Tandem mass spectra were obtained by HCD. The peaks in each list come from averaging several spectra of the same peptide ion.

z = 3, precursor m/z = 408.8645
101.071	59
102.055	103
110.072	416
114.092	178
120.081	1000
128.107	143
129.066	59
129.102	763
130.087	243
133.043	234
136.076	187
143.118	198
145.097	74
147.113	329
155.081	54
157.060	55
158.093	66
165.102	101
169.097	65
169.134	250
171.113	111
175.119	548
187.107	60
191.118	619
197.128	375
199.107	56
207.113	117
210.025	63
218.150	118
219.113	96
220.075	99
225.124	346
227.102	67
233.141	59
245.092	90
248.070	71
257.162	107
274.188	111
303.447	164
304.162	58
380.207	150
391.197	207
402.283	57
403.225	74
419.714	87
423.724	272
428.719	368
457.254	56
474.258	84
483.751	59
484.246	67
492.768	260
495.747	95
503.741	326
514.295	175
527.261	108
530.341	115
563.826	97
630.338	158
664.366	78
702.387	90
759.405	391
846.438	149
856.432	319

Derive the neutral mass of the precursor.
Subtract 1.00728 from the m/z and multiply the result by 3: 1223.572 Da.

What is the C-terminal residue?
Arginine (R)

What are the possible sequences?
AFC[Carbamidomethyl]SGGDQKVR
Chance of being right: 0.99

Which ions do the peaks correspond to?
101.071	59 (Imm-Q)
102.055	103 (unknown)
110.072	416 (unknown)
114.092	178 (unknown)
120.081	1000 (Imm-F)
128.107	143 (unknown)
129.066	59 (unknown)
129.102	763 (unknown)
130.087	243 (unknown)
133.043	234 (Imm-C(cam))
136.076	187 (unknown)
143.118	198 (unknown)
145.097	74 (unknown)
147.113	329 (unknown)
155.081	54 (unknown)
157.060	55 (unknown)
158.093	66 (y1-17)
165.102	101 (unknown)
169.097	65 (unknown)
169.134	250 (unknown)
171.113	111 (unknown)
175.119	548 (y1)
187.107	60 (unknown)
191.118	619 (a2)
197.128	375 (unknown)
199.107	56 (unknown)
207.113	117 (unknown)
210.025	63 (unknown)
218.150	118 (unknown)
219.113	96 (b2)
220.075	99 (unknown)
225.124	346 (unknown)
227.102	67 (unknown)
233.141	59 (unknown)
245.092	90 (unknown)
248.070	71 (unknown)
257.162	107 (y2-17)
274.188	111 (y2)
303.447	164 (unknown)
304.162	58 (unknown)
380.207	150 (y7(2+))
391.197	207 (unknown)
402.283	57 (y3)
403.225	74 (unknown)
419.714	87 (unknown)
423.724	272 (y8(2+))
428.719	368 (unknown)
457.254	56 (unknown)
474.258	84 (unknown)
483.751	59 (unknown)
484.246	67 (unknown)
492.768	260 (unknown)
495.747	95 (unknown)
503.741	326 (y9(2+))
514.295	175 (unknown)
527.261	108 (unknown)
530.341	115 (y4)
563.826	97 (unknown)
630.338	158 (unknown)
664.366	78 (unknown)
702.387	90 (y6)
759.405	391 (y7)
846.438	149 (y8)
856.432	319 (unknown)

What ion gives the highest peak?
The m/z 120.081 peak is Imm-F, meaning the immonium ion of phenylalanine.